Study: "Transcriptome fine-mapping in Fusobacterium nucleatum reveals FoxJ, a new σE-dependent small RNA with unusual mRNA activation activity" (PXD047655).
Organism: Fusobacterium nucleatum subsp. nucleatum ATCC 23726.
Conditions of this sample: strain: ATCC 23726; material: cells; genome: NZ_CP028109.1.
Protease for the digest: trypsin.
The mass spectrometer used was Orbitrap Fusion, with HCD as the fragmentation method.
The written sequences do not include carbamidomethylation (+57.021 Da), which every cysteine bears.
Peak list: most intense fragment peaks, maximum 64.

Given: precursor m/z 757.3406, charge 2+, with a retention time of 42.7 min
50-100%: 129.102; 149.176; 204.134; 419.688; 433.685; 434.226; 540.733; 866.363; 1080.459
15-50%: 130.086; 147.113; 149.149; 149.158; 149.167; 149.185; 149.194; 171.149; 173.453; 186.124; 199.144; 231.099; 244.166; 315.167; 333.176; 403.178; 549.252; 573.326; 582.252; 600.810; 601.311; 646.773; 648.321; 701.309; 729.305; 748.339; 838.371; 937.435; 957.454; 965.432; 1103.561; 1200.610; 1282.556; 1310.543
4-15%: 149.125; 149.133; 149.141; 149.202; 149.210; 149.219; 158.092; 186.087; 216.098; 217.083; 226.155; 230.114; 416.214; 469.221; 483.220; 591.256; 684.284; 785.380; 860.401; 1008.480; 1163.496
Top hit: MDRYYHVDTEGK, very high, 98%
Modifications: none
Chemical formula: C65H96N18O22S
Monoisotopic mass: 1512.6667 Da
Mass error: -0.1 ppm
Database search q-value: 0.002
Neutral mass: 1512.667 Da
Order not fixed by the main ion series: M1-R3
Fragment assignments:
y1-H2O 129.102
y1-NH3 130.086
y1 147.113
y2-H2O 186.124
y2 204.134
int DT 217.083
int TE 231.099
y3-H2O 315.167
y3 333.176
b3 403.178
y4-H2O 416.214
b6²⁺ 433.685
y4 434.226
b7²⁺ 483.220
b8²⁺ 540.733
y5 549.252
b9-H2O²⁺ 582.252
b9²⁺ 591.256
b10-H2O²⁺ 646.773
y6 648.321
b11²⁺ 684.284
a5 701.309
b5 729.305
precursor-H2O²⁺ 748.339
y7 785.380
a6 838.371
b6 866.363
a7 937.435
b7 965.432
b8 1080.459
b9-H2O 1163.496
a10 1282.556
b10 1310.543